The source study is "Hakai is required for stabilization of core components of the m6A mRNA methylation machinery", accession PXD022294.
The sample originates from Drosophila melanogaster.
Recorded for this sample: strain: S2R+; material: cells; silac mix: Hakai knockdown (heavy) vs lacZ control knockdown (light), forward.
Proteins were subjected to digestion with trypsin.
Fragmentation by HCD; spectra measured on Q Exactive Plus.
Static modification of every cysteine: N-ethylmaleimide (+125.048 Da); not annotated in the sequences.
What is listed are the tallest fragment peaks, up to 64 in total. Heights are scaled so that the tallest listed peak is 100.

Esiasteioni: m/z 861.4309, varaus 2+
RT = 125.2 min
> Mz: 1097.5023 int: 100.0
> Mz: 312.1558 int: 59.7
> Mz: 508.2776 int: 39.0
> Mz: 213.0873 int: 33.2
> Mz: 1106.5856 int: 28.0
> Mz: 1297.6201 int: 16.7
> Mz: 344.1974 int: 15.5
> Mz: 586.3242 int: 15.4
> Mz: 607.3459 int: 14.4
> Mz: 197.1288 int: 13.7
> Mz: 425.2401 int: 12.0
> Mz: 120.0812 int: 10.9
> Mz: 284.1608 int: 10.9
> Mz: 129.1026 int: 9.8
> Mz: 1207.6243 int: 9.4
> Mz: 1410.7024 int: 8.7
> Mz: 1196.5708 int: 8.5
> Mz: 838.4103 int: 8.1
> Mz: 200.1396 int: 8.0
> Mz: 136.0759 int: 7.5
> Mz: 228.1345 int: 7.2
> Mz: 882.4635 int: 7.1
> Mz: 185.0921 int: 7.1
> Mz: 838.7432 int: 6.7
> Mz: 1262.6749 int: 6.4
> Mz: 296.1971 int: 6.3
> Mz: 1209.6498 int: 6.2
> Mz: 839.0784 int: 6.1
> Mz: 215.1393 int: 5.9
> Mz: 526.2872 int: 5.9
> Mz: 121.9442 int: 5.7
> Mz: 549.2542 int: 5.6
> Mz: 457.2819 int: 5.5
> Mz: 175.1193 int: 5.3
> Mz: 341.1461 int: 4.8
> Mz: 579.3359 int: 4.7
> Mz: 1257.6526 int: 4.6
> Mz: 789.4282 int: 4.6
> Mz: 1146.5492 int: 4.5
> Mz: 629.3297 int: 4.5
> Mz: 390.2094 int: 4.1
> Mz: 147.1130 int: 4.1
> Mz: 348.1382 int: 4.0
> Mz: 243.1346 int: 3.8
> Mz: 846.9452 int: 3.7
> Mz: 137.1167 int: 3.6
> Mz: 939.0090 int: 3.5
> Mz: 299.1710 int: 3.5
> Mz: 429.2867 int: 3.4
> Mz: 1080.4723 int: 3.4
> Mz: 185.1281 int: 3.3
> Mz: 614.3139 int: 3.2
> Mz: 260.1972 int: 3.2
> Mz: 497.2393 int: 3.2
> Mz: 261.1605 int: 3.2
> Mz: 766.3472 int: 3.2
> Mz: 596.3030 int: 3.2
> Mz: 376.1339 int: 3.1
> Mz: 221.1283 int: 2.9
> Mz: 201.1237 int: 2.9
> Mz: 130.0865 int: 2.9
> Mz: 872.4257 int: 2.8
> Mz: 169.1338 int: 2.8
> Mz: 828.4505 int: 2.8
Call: [Delta:H(2)C(2)]-DAVITVPAYFNDSQR (prob. 85%); alternatively anything else (prob. 15%)
PTMs: an acetaldehyde adduct on the N-terminus; Calculated monoisotopic mass: 1720.8420 Da; Share of listed intensity explained: 61%; Precursor neutral mass: 1720.847 Da; Residues whose order the peaks leave open: D1-A2, P7-Y9, F10-D12, S13-Q14
Interpreted peaks:
> Mz: 1097.5023 int: 100.0 assignment: y9+
> Mz: 312.1558 int: 59.7 assignment: b3+
> Mz: 508.2776 int: 39.0 assignment: b5-H2O+
> Mz: 213.0873 int: 33.2 assignment: b2+
> Mz: 1106.5856 int: 28.0 assignment: ?
> Mz: 1297.6201 int: 16.7 assignment: y11+
> Mz: 344.1974 int: 15.5 assignment: ?
> Mz: 586.3242 int: 15.4 assignment: ?
> Mz: 607.3459 int: 14.4 assignment: b6-H2O+
> Mz: 197.1288 int: 13.7 assignment: VP internal
> Mz: 425.2401 int: 12.0 assignment: b4+
> Mz: 120.0812 int: 10.9 assignment: Imm-F
> Mz: 284.1608 int: 10.9 assignment: a3+
> Mz: 129.1026 int: 9.8 assignment: ?
> Mz: 1207.6243 int: 9.4 assignment: ?
> Mz: 1410.7024 int: 8.7 assignment: y12+
> Mz: 1196.5708 int: 8.5 assignment: y10+
> Mz: 838.4103 int: 8.1 assignment: ?
> Mz: 200.1396 int: 8.0 assignment: ?
> Mz: 136.0759 int: 7.5 assignment: Imm-Y
> Mz: 228.1345 int: 7.2 assignment: ?
> Mz: 882.4635 int: 7.1 assignment: ?
> Mz: 185.0921 int: 7.1 assignment: a2+
> Mz: 838.7432 int: 6.7 assignment: ?
> Mz: 1262.6749 int: 6.4 assignment: ?
> Mz: 296.1971 int: 6.3 assignment: ?
> Mz: 1209.6498 int: 6.2 assignment: ?
> Mz: 839.0784 int: 6.1 assignment: ?
> Mz: 215.1393 int: 5.9 assignment: IT internal
> Mz: 526.2872 int: 5.9 assignment: b5+
> Mz: 121.9442 int: 5.7 assignment: ?
> Mz: 549.2542 int: 5.6 assignment: y9++
> Mz: 457.2819 int: 5.5 assignment: ?
> Mz: 175.1193 int: 5.3 assignment: y1+
> Mz: 341.1461 int: 4.8 assignment: ?
> Mz: 579.3359 int: 4.7 assignment: ?
> Mz: 1257.6526 int: 4.6 assignment: ?
> Mz: 789.4282 int: 4.6 assignment: ?
> Mz: 1146.5492 int: 4.5 assignment: ?
> Mz: 629.3297 int: 4.5 assignment: ?
> Mz: 390.2094 int: 4.1 assignment: y3+
> Mz: 147.1130 int: 4.1 assignment: ?
> Mz: 348.1382 int: 4.0 assignment: ?
> Mz: 243.1346 int: 3.8 assignment: ?
> Mz: 846.9452 int: 3.7 assignment: ?
> Mz: 137.1167 int: 3.6 assignment: ?
> Mz: 939.0090 int: 3.5 assignment: ?
> Mz: 299.1710 int: 3.5 assignment: ?
> Mz: 429.2867 int: 3.4 assignment: ?
> Mz: 1080.4723 int: 3.4 assignment: y9-NH3+
> Mz: 185.1281 int: 3.3 assignment: ?
> Mz: 614.3139 int: 3.2 assignment: ?
> Mz: 260.1972 int: 3.2 assignment: ?
> Mz: 497.2393 int: 3.2 assignment: ?
> Mz: 261.1605 int: 3.2 assignment: ?
> Mz: 766.3472 int: 3.2 assignment: y6+
> Mz: 596.3030 int: 3.2 assignment: ?
> Mz: 376.1339 int: 3.1 assignment: ?
> Mz: 221.1283 int: 2.9 assignment: ?
> Mz: 201.1237 int: 2.9 assignment: TV internal
> Mz: 130.0865 int: 2.9 assignment: ?
> Mz: 872.4257 int: 2.8 assignment: ?
> Mz: 169.1338 int: 2.8 assignment: VP-CO internal
> Mz: 828.4505 int: 2.8 assignment: ?